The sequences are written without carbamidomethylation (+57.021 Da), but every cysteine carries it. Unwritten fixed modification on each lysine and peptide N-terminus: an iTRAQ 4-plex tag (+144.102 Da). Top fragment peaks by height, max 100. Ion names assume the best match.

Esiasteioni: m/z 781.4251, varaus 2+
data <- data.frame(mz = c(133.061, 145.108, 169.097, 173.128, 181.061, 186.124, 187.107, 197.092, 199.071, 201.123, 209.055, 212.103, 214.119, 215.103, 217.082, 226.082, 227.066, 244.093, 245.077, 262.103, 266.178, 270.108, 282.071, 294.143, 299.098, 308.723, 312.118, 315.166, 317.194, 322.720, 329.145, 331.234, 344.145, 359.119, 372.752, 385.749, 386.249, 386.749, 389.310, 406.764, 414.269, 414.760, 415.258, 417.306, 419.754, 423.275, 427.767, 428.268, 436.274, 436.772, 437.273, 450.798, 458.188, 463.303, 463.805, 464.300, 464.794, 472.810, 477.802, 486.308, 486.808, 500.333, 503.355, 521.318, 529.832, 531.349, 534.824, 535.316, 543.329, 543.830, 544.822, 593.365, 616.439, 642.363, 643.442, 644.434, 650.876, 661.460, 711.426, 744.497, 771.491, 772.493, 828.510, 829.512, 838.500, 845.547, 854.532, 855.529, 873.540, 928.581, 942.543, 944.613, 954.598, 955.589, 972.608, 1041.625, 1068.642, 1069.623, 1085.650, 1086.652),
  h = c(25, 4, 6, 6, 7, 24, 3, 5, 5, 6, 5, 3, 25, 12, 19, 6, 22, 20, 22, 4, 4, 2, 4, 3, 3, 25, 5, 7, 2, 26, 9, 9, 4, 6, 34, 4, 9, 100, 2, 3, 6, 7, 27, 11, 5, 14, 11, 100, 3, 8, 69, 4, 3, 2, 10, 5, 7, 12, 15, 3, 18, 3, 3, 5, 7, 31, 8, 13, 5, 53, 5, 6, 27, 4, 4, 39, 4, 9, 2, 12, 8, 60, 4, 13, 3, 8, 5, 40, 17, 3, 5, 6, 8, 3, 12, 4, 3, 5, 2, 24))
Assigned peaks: 133.061 (y1) | 145.108 (intact tag) | 173.128 (int(TV-CO)) | 186.124 (int(VN-CO)) | 187.107 (int(VD-CO)) | 201.123 (int(TV)) | 214.119 (int(VN)) | 215.103 (int(VD)) | 244.093 (y2-H2O) | 245.077 (y2-NH3) | 262.103 (y2) | 315.166 (int(TVN)) | 329.145 (int(NVD)) | 344.145 (int(VDE)) | 359.119 (y3-H2O) | 389.310 (a1) | 417.306 (b1) | 428.268 (b5-H2O 2+) | 437.273 (b5 2+) | 458.188 (y4-H2O) | 477.802 (b6-H2O 2+) | 486.808 (b6 2+) | 503.355 (a2) | 531.349 (b2) | 534.824 (b7-H2O 2+) | 535.316 (b7-NH3 2+) | 543.830 (b7 2+) | 593.365 (b8 2+) | 616.439 (a3) | 642.363 (b9-NH3 2+) | 644.434 (b3) | 650.876 (b9 2+) | 744.497 (a4) | 772.493 (b4) | 845.547 (a5) | 855.529 (b5-H2O) | 873.540 (b5) | 944.613 (a6) | 954.598 (b6-H2O) | 955.589 (b6-NH3) | 972.608 (b6) | 1068.642 (b7-H2O) | 1069.623 (b7-NH3) | 1086.652 (b7)
Suggested sequence: KNLQTVNVDEN [near certain]
Molecular formula: C60[13C]6H112N18[15N]2O23
Calculated mass: 1560.8351 Da
Matched intensity: 60%
Protein's organism: Mus musculus
Cleavage: one end was not made by the enzyme

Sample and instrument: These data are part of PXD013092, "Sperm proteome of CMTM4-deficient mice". The specimen is from Mus musculus. Sample conditions: material: sperm; itraq mix: Cmtm4 knockout and wild type. Proteins were cut into peptides with trypsin. Acquired on Q Exactive.